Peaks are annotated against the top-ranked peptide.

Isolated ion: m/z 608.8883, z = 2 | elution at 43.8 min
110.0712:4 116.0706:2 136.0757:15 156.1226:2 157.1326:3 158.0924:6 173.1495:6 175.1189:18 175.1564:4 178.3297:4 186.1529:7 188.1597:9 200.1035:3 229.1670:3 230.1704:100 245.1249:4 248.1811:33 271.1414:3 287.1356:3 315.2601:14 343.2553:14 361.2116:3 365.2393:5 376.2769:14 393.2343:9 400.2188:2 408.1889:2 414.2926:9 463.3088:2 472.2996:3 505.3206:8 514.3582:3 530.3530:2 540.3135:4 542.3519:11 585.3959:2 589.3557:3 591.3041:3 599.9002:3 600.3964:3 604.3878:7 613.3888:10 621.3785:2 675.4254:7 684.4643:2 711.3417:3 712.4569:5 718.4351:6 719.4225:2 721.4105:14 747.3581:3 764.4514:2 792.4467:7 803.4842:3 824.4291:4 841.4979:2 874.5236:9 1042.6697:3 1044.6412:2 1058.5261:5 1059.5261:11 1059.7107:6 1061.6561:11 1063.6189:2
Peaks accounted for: {"376.2769": "y1", "505.3206": "y2", "604.3878": "y3", "675.4254": "y4", "803.4842": "y5", "874.5236": "y6", "343.2553": "b1", "414.2926": "b2", "542.3519": "b3", "613.3888": "b4", "712.4569": "b5", "841.4979": "b6", "315.2601": "a1", "514.3582": "a3", "585.3959": "a4", "684.4643": "a5", "271.1414": "int(AQA)", "230.1704": "cleaved tag"}
Best match: [+229.1629]-IAQAVEK[+229.1629]
Certainty: 0.99
Other contenders: none in contention
Modifications: a TMT 6/10/11-plex tag on the N-terminus and a TMT 6/10/11-plex tag on K7; Theoretical neutral mass: 1215.7593 Da; Error: +2.3 ppm; Matched intensity: 47%; Bonds covered: 6 of 6; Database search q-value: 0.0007; Precursor neutral mass: 1215.762 Da

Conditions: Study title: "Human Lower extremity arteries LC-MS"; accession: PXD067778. The sample was taken from Homo sapiens. Sample conditions: material: lower extremity artery. The enzyme used for digestion was trypsin. How were the spectra acquired? On TripleTOF 5600, using HCD.